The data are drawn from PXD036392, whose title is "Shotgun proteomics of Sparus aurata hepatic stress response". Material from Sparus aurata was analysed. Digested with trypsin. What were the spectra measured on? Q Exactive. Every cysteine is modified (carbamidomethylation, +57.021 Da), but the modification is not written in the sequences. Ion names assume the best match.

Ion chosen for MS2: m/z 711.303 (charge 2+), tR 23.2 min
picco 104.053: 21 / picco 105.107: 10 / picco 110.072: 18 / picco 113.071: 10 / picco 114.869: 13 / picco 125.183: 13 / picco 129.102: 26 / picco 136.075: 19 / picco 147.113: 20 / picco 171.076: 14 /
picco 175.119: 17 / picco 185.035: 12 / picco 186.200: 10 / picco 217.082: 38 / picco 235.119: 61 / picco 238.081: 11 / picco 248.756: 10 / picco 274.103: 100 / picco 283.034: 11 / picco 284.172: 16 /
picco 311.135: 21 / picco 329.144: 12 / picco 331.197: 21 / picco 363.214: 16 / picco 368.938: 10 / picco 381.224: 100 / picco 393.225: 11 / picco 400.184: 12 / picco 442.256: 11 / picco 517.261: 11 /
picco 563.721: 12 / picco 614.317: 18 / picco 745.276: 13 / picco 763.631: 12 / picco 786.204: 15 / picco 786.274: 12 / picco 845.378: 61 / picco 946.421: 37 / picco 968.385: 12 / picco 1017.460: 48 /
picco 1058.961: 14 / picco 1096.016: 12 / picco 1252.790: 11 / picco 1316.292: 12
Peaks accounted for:
imm. M	104.053
imm. H	110.072
y1-H2O+	129.102
imm. Y	136.075
y1+	147.113
b2+	217.082
int PH	235.119
b3+	274.103
y2+	284.172
y3-H2O+	363.214
y3+	381.224
y7+	845.378
y8+	946.421
y9+	1017.460
Peptide call: TDGMATGYEDPHK
ID confidence: secure, 99%
Mods: none
Theoretical neutral mass: 1420.5929 Da
From protein: Heterogeneous nuclear ribonucleoprotein L (HNRNPL, A0A671URG9)
Residues the ladder does not order: T1-D2, G7-D10